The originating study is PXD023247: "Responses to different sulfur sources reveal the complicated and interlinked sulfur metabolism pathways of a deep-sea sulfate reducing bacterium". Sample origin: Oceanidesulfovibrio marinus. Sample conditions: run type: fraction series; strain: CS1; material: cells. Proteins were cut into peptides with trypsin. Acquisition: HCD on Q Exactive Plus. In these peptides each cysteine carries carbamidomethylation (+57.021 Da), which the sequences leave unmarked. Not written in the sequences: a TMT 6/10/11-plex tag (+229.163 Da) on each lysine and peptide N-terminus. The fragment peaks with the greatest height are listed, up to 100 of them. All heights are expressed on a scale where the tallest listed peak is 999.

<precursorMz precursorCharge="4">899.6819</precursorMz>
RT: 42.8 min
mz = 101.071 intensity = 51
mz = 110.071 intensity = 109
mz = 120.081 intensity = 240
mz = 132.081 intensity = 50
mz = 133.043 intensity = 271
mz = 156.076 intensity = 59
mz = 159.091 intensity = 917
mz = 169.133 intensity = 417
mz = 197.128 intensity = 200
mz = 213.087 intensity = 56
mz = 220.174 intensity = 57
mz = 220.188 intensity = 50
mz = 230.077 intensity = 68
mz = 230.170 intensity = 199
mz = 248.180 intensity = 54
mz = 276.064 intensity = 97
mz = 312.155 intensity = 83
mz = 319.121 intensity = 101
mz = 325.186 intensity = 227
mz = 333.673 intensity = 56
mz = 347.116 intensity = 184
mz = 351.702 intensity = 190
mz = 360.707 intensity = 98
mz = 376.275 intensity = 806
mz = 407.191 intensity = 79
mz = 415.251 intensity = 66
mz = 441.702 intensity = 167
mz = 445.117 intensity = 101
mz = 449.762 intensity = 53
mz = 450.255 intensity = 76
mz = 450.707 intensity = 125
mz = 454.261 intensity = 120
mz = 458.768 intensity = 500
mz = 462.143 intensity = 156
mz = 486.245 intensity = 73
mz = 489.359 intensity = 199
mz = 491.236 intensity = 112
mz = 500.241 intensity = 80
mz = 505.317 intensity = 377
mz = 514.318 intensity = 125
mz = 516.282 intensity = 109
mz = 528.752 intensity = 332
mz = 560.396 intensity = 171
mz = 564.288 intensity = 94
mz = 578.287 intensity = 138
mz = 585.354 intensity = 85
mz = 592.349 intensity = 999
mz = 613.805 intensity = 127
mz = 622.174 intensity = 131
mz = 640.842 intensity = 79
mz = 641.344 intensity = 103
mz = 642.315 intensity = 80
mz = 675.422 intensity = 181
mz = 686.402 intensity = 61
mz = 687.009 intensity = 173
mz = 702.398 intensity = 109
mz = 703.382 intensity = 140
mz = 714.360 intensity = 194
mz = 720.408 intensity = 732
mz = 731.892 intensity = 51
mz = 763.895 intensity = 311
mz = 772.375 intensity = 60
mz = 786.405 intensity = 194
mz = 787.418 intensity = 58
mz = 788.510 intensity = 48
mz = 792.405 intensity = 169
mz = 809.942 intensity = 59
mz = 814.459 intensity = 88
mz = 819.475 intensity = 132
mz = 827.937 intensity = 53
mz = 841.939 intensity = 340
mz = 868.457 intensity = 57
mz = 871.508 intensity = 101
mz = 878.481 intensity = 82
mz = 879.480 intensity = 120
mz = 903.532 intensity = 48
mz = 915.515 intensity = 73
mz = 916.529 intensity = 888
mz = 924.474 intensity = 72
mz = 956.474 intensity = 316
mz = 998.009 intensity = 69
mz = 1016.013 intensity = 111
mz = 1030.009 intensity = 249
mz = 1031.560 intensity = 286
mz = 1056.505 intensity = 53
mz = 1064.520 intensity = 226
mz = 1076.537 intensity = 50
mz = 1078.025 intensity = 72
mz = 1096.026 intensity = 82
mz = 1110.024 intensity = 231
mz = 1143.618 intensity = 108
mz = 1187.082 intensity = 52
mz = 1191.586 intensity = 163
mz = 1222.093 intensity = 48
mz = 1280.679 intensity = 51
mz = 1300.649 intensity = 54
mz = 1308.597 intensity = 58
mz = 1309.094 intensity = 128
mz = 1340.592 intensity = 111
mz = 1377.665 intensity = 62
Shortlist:
- NAVATGATIDHM(+15.99)VGVDNFCWCDPVQSEK	0.99
PTMs: oxidation on M12
Precursor mass error: +1.0 ppm
Bond coverage: 23 of 27
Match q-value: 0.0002
Protein match: Phosphoribosylformylglycinamidine synthase subunit PurL (purL, A0ABX6NF98)
Species: Oceanidesulfovibrio marinus
Marked peaks:
376.28  y(1)
505.32  y(2)
592.35  y(3)
720.41  y(4)
360.71  y(4)(2+)
819.48  y(5)
916.53  y(6)
458.77  y(6)(2+)
1031.56  y(7)
516.28  y(7)(2+)
1191.59  y(8)
1377.67  y(9)
415.25  b(2)
514.32  b(3)
585.35  b(4)
686.40  b(5)
814.46  b(7)
915.52  b(8)
1143.62  b(10)
1280.68  b(11)
640.84  b(11)(2+)
714.36  b(12)(2+)
763.90  b(13)(2+)
792.41  b(14)(2+)
841.94  b(15)(2+)
956.47  b(17)(2+)
1030.01  b(18)(2+)
1110.02  b(19)(2+)
1340.59  b(22)(2+)
702.40  y(4)-18
703.38  y(4)-17
351.70  y(4)-18(2+)
449.76  y(6)-18(2+)
450.26  y(6)-17(2+)
169.13  int PV-28
197.13  int PV
213.09  int DP
230.08  int DN
276.06  int CD
312.16  int DPV
319.12  int CW-28
325.19  int PVQ
347.12  int CW
462.14  int WCD
622.17  int CWCD
101.07  Imm-Q
110.07  Imm-H
120.08  Imm-F
133.04  Imm-C(cam)
159.09  Imm-W
230.17  intact tag
641.34  b(11)(2+)+i